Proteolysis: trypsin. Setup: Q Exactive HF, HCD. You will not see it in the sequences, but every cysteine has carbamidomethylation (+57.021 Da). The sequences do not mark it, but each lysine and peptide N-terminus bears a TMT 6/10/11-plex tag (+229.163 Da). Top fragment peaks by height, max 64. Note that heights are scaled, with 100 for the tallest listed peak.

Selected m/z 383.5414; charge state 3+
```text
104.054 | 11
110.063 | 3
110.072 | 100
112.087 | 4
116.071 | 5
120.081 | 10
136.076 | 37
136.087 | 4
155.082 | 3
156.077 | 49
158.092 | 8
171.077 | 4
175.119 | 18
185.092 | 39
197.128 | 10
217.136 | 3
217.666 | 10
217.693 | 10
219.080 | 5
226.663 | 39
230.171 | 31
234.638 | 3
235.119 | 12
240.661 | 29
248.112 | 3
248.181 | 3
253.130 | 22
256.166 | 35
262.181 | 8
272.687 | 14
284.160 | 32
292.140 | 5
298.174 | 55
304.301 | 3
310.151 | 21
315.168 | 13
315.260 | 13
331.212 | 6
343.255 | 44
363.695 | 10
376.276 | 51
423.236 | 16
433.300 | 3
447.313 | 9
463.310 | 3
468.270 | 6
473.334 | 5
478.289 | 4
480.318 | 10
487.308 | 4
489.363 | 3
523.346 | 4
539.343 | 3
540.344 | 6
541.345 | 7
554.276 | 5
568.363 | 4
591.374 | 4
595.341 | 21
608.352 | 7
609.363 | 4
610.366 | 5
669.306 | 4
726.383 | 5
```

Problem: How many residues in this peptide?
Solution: Number of residues: 8.

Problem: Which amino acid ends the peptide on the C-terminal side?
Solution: Histidine, H.

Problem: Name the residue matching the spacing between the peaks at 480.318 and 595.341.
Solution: The gap amounts to 115.023; the matching residue is aspartate (D) at residue mass 115.027.

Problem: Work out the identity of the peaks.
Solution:
  156.077 y1
  253.130 y2
  310.151 y3
  423.236 y4
  554.276 y5
  669.306 y6
  343.255 b1
  480.318 b2
  240.661 b2++
  595.341 b3
  298.174 b3++
  726.383 b4
  363.695 b4++
  235.119 y2-H2O
  292.140 y3-H2O
  315.260 a1
  155.082 int GP
  104.054 Imm-M
  110.072 Imm-H
  230.171 cleaved tag

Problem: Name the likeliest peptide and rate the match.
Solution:
  LHDMLGPH 0.99

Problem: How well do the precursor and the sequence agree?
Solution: The calculated m/z comes out at 383.5410, for an error of +1.1 ppm.